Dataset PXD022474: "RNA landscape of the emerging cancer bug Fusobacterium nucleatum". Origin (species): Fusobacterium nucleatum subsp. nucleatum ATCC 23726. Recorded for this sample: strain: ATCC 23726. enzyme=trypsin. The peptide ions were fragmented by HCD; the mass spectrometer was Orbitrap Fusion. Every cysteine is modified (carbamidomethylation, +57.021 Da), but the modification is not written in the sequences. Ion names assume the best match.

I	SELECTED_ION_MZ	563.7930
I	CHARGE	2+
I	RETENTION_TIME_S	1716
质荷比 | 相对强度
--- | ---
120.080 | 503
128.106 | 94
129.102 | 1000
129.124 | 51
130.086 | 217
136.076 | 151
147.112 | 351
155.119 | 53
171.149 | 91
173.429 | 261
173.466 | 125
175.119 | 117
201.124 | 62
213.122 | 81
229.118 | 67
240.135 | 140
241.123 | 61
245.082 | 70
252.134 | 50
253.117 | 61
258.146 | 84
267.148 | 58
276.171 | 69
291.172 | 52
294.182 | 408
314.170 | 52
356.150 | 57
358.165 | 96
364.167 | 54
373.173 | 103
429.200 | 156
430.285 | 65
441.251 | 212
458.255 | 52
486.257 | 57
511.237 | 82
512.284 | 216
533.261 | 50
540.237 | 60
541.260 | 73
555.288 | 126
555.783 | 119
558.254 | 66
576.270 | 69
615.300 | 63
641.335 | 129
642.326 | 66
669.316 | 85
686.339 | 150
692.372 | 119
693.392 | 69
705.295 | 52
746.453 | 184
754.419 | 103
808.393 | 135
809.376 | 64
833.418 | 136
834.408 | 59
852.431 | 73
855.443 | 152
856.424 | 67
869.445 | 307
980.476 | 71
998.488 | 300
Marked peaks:
147.112	y1 +K
294.182	y2 +F
441.251	y3 +F
512.284	y4 +A
641.335	y5 +E
754.419	y6 +I
869.445	y7 +D
998.488	y8 +E
258.146	b2 +KE
373.173	b3 +D
486.257	b4 +I
615.300	b5 +E
686.339	b6 +A
980.476	b8 +FF
129.102	y1-H2O
130.086	y1-NH3
276.171	y2-H2O
240.135	b2-H2O
241.123	b2-NH3
356.150	b3-NH3
669.316	b6-NH3
201.124	int DI-CO
229.118	int DI
314.170	int IEA
358.165	int EDI
429.200	int DIEA
120.080	imm. F
Peptide: KEDIEAFFK, confident, 99%
Monoisotopic mass: 1125.5706 Da
Precursor error: +0.7 ppm
Backbone bonds with an ion: 8 of 8
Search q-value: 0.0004
Taxon: Fusobacterium nucleatum
Residues the ladder does not order: none